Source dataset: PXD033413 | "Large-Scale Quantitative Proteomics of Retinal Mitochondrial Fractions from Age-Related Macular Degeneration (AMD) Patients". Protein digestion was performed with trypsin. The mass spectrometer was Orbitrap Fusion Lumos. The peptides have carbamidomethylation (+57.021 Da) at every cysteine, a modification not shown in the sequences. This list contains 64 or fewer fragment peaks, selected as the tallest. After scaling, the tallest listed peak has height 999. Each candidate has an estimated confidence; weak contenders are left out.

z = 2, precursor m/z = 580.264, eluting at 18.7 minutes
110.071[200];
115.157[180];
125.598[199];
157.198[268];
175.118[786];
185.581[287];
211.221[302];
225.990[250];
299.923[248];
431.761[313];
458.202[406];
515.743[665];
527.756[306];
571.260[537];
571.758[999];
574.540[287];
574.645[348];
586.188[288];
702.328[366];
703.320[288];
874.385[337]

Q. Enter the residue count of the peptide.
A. It has 9 residues.

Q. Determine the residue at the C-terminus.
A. R = arginine.

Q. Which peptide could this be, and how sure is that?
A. ERGDFNHER [99%]

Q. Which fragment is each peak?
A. 571.758 [precursor-NH3++] | 175.118 [y1] | 515.743 [y8++] | 571.260 [precursor-H2O++] | 458.202 [b4] | 702.328 [y5] | 874.385 [y7] | 110.071 [immonium H]